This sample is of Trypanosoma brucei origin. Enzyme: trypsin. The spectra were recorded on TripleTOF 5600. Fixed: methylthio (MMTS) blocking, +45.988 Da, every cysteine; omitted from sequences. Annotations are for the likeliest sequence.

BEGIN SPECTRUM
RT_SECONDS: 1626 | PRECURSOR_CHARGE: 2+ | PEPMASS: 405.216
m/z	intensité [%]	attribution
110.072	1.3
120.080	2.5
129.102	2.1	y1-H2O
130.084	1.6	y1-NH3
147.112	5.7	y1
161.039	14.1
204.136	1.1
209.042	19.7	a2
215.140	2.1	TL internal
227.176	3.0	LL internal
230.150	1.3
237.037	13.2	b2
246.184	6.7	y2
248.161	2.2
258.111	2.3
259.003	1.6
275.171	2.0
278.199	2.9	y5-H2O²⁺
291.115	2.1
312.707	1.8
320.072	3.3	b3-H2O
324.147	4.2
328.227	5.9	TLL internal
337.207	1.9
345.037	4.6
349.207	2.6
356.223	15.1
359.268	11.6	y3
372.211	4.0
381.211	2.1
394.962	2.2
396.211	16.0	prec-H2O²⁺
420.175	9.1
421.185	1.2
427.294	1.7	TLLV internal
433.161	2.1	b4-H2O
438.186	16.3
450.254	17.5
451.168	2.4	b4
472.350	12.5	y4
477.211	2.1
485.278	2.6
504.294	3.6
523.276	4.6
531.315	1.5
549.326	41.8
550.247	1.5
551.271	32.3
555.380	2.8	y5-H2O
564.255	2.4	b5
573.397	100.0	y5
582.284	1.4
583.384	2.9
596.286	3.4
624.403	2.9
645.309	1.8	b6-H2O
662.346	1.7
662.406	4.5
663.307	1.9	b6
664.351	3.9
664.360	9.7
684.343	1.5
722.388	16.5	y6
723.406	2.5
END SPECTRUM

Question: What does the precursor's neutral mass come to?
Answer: 808.417 Da, i.e. (m/z − 1.00728) × 2.

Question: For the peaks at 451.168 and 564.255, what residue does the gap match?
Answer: Observed 113.087, residue mass 113.084, matched to leucine or isoleucine (L/I).

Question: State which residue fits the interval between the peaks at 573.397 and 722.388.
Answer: Taking the difference yields 148.991, in agreement with cysteine (C) with methylthio (MMTS) blocking, residue mass 148.997.

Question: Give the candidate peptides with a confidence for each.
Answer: {"SCTLLVK": "99%"}

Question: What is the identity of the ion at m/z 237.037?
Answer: m/z 237.037 corresponds to b2, i.e. the first 2 residues (SC), charge 1+.